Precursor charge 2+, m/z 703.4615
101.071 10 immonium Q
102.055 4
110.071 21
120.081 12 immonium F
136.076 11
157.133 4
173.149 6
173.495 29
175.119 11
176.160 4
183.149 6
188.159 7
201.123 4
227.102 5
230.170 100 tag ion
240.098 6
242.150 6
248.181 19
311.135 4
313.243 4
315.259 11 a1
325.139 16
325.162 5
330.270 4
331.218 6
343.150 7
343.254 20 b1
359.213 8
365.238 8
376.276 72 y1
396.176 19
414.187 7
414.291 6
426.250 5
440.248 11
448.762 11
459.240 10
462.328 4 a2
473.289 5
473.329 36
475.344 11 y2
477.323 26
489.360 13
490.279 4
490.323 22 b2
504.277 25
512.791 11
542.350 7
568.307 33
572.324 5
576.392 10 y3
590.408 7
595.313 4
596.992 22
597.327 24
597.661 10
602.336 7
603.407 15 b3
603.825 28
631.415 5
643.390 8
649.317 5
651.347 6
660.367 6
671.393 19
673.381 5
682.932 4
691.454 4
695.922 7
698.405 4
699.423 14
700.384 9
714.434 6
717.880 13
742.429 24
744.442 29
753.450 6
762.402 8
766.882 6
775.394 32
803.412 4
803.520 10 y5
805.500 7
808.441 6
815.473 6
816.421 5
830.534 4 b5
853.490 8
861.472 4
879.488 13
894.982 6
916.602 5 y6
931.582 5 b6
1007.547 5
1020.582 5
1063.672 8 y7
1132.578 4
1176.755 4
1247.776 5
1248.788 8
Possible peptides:
#1 [+229.1629]-LFLVQTVK[+229.1629] (confidence 0.99)
Modifications: a TMT 6/10/11-plex tag on the N-terminus and a TMT 6/10/11-plex tag on K8 | Formula: C62[13C]8H118N12[15N]2O15 | Theoretical neutral mass: 1404.9110 Da | Error: -1.8 ppm | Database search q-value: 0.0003 | Protein match: Latexin (LXN, A0A8D1I9F1) | Protein positions: 31-38 | Precursor neutral mass: 1404.908 Da

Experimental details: The analysed material came from Sus scrofa domesticus. The sample: strain: Large White; material: myocardial tissue. Cleavage enzyme: trypsin. Run on Orbitrap Fusion, fragmented with HCD.